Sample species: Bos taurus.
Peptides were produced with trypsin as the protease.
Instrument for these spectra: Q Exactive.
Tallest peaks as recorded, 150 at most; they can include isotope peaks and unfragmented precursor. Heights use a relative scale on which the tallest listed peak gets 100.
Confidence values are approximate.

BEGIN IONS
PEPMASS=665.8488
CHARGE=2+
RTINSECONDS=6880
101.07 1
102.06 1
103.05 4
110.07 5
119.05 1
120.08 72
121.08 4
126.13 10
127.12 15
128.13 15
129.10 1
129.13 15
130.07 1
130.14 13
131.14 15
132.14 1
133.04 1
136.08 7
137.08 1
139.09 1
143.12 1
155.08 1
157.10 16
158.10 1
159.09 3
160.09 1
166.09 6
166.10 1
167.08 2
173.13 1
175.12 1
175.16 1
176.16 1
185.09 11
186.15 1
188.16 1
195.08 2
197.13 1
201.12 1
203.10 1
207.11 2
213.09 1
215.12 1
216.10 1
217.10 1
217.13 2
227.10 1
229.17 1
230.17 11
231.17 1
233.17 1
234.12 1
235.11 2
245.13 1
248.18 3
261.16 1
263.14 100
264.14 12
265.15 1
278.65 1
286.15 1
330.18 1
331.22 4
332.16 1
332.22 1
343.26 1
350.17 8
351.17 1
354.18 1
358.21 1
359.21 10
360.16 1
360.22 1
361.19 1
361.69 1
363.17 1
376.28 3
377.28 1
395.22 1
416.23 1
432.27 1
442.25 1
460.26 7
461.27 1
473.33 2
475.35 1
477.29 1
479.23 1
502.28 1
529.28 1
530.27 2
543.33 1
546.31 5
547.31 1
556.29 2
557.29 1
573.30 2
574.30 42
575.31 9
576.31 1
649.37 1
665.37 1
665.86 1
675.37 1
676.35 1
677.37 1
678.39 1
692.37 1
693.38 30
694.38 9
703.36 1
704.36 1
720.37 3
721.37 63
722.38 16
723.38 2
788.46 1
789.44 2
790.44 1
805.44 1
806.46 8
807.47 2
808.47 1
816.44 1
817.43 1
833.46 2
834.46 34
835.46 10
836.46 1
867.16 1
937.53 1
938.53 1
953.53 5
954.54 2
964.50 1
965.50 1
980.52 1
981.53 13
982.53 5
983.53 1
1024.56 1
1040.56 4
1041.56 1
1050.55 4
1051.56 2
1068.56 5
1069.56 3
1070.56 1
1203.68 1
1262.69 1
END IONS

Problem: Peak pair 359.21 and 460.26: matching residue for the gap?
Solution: A difference of 101.05 is observed; it matches threonine (T), residue mass 101.05.

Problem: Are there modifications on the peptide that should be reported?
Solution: Affirmative: a TMT 6/10/11-plex tag on the N-terminus.

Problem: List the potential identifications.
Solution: [TMT6plex]-ETNFIFSPF
Conf.: 0.99

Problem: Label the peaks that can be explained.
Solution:
- 263.14: y(2)
- 120.08: imm. F
- 721.37: b(4)
- 574.30: b(3)
- 834.46: b(5)
- 693.38: a(4)
- 722.38: b(4) 13C
- 157.10: int SP-CO
- 127.12: tag reporter
- 131.14: tag reporter
- 128.13: tag reporter
- 129.13: tag reporter
- 130.14: tag reporter
- 981.53: b(6)
- 264.14: y(2) 13C
- 230.17: cleaved tag
- 185.09: int SP
- 835.46: b(5) 13C
- 359.21: b(1)
- 126.13: tag reporter
- 575.31: b(3) 13C
- 694.38: a(4) 13C
- 350.17: y(3)
- 806.46: a(5)
- 460.26: b(2)
- 166.09: y(1)
- 1068.56: b(7)
- 982.53: b(6) 13C
- 546.31: a(3)
- 953.53: a(6)
- 121.08: imm. F 13C
- 331.22: a(1)
- 1050.55: b(7)-H2O
- 1040.56: a(7)
- 1069.56: b(7) 13C
- 167.08: int SP-H2O
- 807.47: a(5) 13C
- 235.11: int FS
- 954.54: a(6) 13C
- 207.11: int FS-CO
- 556.29: b(3)-H2O
- 1051.56: b(7)-H2O 13C
- 723.38: b(4) 13C2
- 216.10: int TN
- 432.27: a(2)
- 1041.56: a(7) 13C
- 479.23: y(4)-H2O
- 233.17: int FI-CO
- 461.27: b(2) 13C
- 817.43: b(5)-NH3
- 231.17: cleaved tag 13C
- 351.17: y(3) 13C
- 332.16: y(3)-H2O
- 363.17: int TNF
- 703.36: b(4)-H2O
- 836.46: b(5) 13C2
- 442.25: b(2)-H2O
- 964.50: b(6)-NH3
- 983.53: b(6) 13C2
- 816.44: b(5)-H2O
- 547.31: a(3) 13C
- 132.14: tag reporter 13C
- 360.22: b(1) 13C
- 265.15: y(2) 13C2
- 576.31: b(3) 13C2
- 261.16: int FI
- 102.06: imm. E
- 332.22: a(1) 13C
- 217.10: int FS-H2O
- 1070.56: b(7) 13C2
- 158.10: int SP-CO 13C
- 808.47: a(5) 13C2
- 965.50: b(6)-NH3 13C
- 245.13: y(2)-H2O
- 557.29: b(3)-H2O 13C

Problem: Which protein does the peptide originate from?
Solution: Factor XIIa inhibitor (P50448), residues 138 to 146; number of other genes with the same peptide: 1.

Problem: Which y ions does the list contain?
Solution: y1, y2 and y3.

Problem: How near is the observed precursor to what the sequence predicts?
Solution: Referenced to the computed m/z of 665.8477, the error is +1.7 ppm.